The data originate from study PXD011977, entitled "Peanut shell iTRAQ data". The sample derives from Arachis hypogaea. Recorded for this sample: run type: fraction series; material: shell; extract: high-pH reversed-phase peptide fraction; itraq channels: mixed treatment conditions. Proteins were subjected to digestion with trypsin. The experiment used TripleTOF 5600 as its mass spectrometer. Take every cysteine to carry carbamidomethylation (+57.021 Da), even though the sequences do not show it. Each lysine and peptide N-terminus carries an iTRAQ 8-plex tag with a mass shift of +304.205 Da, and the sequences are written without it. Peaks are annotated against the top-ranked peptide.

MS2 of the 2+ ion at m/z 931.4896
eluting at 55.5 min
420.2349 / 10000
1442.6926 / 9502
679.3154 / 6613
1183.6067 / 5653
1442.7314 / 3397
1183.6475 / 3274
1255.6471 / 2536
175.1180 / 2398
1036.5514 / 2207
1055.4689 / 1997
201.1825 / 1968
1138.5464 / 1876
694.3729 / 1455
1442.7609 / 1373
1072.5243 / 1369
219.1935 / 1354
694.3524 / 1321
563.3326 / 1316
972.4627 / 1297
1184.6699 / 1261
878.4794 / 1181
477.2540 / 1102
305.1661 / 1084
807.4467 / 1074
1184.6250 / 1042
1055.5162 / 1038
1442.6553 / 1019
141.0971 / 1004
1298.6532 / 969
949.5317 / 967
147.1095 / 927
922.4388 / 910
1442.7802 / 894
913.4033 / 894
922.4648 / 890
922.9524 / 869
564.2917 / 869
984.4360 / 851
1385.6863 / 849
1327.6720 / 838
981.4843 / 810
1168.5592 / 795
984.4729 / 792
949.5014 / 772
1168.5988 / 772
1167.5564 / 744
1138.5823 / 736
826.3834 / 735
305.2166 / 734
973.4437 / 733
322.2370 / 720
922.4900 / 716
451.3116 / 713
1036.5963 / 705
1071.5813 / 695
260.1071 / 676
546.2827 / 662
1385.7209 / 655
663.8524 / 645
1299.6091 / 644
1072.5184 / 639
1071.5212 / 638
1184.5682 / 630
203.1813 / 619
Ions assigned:
175.1180	y1
563.3326	y5
694.3729	y6
807.4467	y7
878.4794	y8
949.5317	y9
1036.5514	y10
1183.6475	y11
1298.6532	y12
1385.6863	y13
1442.6926	y14
420.2349	b1
477.2540	b2
564.2917	b3
679.3154	b4
826.3834	b5
913.4033	b6
984.4729	b7
1055.4689	b8
1168.5592	b9
1299.6091	b10
305.1661	y2-NH3
546.2827	b3-H2O
922.4648	precursor-H2O²⁺
922.9524	precursor-NH3²⁺
260.1071	MGA internal
Call: DGSDFSAAIMGALFR
How sure: 0.99
PTMs: only the fixed ones
Explained intensity: 55%
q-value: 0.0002
Observed mass: 1860.965 Da
Order not shown by the fragments: G11-F14
Likely co-fragmented peptide: FYNQDVIAAVILGTGTNAAYVER, 3+, precursor 930.51. Ions: b5 972.4627, y11 1138.5464, b7 1184.6250, b8 1255.6471